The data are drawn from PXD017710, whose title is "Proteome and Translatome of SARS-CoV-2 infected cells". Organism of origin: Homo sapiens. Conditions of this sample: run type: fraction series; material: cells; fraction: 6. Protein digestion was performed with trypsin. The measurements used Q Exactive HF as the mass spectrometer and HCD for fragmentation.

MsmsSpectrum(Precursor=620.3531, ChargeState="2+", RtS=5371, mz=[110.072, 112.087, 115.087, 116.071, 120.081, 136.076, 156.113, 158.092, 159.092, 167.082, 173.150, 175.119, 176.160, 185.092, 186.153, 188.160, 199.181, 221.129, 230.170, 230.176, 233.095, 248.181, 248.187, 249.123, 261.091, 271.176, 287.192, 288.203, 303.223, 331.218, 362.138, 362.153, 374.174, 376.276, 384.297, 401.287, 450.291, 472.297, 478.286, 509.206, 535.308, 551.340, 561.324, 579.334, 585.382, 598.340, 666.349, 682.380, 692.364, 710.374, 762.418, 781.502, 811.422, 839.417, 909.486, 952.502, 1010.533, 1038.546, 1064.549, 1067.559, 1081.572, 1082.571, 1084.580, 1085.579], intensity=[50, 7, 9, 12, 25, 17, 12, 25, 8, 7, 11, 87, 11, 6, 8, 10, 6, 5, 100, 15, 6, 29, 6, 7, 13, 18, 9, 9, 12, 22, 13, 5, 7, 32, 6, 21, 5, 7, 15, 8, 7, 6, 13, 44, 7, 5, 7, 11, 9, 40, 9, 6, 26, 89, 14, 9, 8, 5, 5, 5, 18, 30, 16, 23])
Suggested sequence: (tmt)-TFTMEILR
P(correct): 99%
Modifications: a TMT 6/10/11-plex tag on the N-terminus
Calculated monoisotopic mass: 1238.6896 Da
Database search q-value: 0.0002
Source protein: Dystonin (DST, Q03001)
Species: Homo sapiens
Order not shown by the fragments: none
What each peak is: [(112.087, "immonium R-NH3"), (120.081, "immonium F"), (158.092, "y1-NH3+"), (175.119, "y1+"), (221.129, "internal FT-CO"), (230.170, "whole tag"), (233.095, "internal TM"), (249.123, "internal FT"), (261.091, "internal ME"), (271.176, "y2-NH3+"), (288.203, "y2+"), (303.223, "a1+"), (331.218, "b1+"), (362.138, "internal TME"), (374.174, "internal MEI"), (401.287, "y3+"), (450.291, "a2+"), (478.286, "b2+"), (509.206, "internal FTME"), (551.340, "a3+"), (561.324, "b3-H2O+"), (579.334, "b3+"), (682.380, "a4+"), (692.364, "b4-H2O+"), (710.374, "b4+"), (762.418, "y6+"), (811.422, "a5+"), (839.417, "b5+"), (909.486, "y7+"), (952.502, "b6+")]